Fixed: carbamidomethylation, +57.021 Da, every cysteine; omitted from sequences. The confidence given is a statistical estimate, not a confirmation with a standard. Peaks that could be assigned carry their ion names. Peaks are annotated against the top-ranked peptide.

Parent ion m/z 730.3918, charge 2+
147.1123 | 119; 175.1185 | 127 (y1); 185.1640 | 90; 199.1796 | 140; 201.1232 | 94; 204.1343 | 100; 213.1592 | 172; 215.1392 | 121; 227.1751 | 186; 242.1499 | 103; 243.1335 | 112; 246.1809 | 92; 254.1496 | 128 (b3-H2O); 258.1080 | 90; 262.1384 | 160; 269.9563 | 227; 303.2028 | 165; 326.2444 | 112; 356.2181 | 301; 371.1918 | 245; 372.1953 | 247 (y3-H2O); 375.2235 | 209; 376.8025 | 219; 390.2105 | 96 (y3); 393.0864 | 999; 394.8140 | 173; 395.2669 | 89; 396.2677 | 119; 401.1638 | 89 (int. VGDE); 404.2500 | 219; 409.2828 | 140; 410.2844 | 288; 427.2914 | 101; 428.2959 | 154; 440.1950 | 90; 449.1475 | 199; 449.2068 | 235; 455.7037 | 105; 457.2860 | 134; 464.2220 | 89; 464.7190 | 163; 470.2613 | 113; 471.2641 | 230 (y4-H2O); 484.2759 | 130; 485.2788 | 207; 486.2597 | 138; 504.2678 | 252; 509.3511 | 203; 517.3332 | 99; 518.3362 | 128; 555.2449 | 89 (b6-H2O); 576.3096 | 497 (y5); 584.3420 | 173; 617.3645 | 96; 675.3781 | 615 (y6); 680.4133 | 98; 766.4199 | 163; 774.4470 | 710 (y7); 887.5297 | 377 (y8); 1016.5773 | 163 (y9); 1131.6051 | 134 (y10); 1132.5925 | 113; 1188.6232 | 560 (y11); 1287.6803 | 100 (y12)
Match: ATVGDEIVVSVTNR, probability 0.99
Molecular formula: C61H106N18O23 | Calculated mass: 1458.7678 Da | Intensity explained: 33% | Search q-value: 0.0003 | Species: Mycobacterium tuberculosis | Observed mass: 1458.769 Da | Stretches of unproven order: A1-T2, S10-V11, T12-N13

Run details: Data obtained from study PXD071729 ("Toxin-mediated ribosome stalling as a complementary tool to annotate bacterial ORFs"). Taxon: Mycobacterium tuberculosis H37Rv. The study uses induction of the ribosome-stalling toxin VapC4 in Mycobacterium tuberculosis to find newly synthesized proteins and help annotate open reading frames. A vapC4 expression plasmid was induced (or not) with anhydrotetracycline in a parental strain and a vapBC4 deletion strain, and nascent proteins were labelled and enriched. Cleaved with trypsin. Instrument: Orbitrap Eclipse.